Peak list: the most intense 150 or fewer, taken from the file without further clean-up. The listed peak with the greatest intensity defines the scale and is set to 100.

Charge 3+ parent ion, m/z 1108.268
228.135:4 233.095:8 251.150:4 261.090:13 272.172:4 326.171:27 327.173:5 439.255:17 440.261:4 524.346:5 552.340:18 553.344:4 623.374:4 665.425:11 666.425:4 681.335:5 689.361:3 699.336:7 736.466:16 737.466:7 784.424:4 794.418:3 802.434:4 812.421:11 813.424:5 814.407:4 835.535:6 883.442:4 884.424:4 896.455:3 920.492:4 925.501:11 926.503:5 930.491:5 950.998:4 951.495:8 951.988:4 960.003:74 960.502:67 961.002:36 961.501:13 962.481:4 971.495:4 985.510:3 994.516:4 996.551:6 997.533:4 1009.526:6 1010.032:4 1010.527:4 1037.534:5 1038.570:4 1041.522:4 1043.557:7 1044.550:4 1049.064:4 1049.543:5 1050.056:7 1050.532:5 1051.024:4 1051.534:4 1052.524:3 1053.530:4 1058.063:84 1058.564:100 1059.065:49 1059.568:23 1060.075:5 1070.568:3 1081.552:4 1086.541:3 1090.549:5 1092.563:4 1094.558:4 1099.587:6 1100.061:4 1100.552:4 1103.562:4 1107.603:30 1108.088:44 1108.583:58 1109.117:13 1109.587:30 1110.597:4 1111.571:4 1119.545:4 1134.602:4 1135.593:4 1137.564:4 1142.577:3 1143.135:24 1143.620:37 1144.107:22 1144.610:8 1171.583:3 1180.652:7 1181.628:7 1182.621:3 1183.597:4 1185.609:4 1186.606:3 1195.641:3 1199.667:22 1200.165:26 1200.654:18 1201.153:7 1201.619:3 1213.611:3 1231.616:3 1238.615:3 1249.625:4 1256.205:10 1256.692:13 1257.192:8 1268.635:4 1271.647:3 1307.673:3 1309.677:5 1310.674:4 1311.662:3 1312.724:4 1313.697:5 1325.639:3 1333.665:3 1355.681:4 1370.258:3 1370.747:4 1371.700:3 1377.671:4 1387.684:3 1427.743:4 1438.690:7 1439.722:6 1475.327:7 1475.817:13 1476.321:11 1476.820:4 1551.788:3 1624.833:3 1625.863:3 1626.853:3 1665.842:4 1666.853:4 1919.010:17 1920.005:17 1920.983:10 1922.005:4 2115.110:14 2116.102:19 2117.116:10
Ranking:
1. EMIPLDLLLAVPVPGVNIEEHLQLRQEEK	90%
Modifications: none
Matched intensity: 59%
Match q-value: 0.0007
Precursor neutral mass: 3321.782 Da
Ion assignments: internal NI at 228.135, a2 at 233.095, internal HL at 251.150, b2 at 261.090, internal PLD at 326.171, internal PLD M+1 at 327.173, internal IPLD at 439.255, internal IPLD M+1 at 440.261, internal PLDLL at 552.340, internal PLDLL M+1 at 553.344, internal PLDLLL at 665.425, internal PLDLLL M+1 at 666.425, b6-H2O at 681.335, y5 at 689.361, b6 at 699.336, y6-H2O at 784.424, b7-H2O at 794.418, y6 at 802.434, b7 at 812.421, b7 M+1 at 813.424, b8 at 925.501, b8 M+1 at 926.503, y7 at 930.491, y16-H2O^2 at 950.998, y16-NH3^2 at 951.495, y16-NH3^2 M+1 at 951.988, y16^2 at 960.003, y16^2 M+1 at 960.502, y16^2 M+2 at 961.002, y16^2 M+3 at 961.501, y17^2 at 1009.526, y17^2 M+1 at 1010.032, y17^2 M+2 at 1010.527, b9 at 1038.570, y18-H2O^2 at 1049.064, y18-NH3^2 at 1049.543, y18^2 at 1058.063, y18^2 M+1 at 1058.564, y18^2 M+2 at 1059.065, y18^2 M+3 at 1059.568, y20-NH3^2 at 1134.602, y20^2 at 1143.135, y9 at 1180.652, y21^2 at 1199.667, y21^2 M+1 at 1200.165, y22^2 at 1256.205, y10 at 1309.677, y10 M+1 at 1310.674, y23^2 at 1312.724, y24^2 at 1370.258, y26^2 at 1475.327, y26^2 M+1 at 1475.817, y26^2 M+2 at 1476.321, y26^2 M+3 at 1476.820, y12 at 1551.788, y13 at 1665.842, y13 M+1 at 1666.853, y16 at 1919.010, y16 M+1 at 1920.005, y18 at 2115.110, y18 M+1 at 2116.102, y18 M+2 at 2117.116

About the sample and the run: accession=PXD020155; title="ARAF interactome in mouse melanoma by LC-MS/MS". Organism of origin: Mus musculus. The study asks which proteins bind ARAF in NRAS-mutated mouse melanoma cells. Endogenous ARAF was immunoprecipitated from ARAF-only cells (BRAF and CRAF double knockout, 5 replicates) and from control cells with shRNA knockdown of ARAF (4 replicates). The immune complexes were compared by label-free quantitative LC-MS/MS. Conditions of this sample: strain: NRAS-mutated mouse melanoma cells; material: cultured melanoma cells; medium: HAM F-12 with 10% fetal bovine serum; extract: anti-ARAF immunoprecipitation, on-bead tryptic digest. Protease used: trypsin. Spectra were recorded on Q Exactive HF-X using HCD fragmentation.